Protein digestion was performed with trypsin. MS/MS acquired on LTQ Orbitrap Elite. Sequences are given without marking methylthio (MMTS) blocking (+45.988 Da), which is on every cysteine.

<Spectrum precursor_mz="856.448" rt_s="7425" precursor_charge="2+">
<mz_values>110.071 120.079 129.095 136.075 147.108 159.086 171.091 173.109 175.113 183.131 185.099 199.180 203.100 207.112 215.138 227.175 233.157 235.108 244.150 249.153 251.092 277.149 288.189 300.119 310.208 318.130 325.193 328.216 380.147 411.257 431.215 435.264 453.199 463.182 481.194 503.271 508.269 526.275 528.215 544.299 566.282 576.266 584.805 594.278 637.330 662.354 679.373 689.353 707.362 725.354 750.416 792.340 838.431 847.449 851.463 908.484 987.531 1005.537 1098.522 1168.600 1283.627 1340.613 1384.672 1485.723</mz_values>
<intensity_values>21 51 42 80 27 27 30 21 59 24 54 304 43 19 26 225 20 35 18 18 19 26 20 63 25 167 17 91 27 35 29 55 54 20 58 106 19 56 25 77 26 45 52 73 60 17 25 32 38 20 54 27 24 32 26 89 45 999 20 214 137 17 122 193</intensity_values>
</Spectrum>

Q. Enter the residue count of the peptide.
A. The peptide is 15 residues long.

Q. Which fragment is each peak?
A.
y5	637.330
y6	750.416
y7	851.463
y8	908.484
y9	1005.537
y9²⁺	503.271
y10	1168.600
y10²⁺	584.805
y11	1283.627
y12	1384.672
y13	1485.723
b2	227.175
b5	544.299
b6	707.362
y9-H2O	987.531
b4-H2O	411.257
b6-H2O	689.353
a2	199.180
precursor-H2O²⁺	847.449
int(IT)	215.138
int(TTD-H2O)	300.119
int(TTD)	318.130
int(TDY)	380.147
int(ITTD)	431.215
int(TTDY)	481.194
F immonium	120.079
Y immonium	136.075

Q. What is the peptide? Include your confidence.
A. LITTDYPGTISDFIR
Certainty: 99%
Other possibilities: nothing close

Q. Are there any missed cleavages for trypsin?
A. Zero.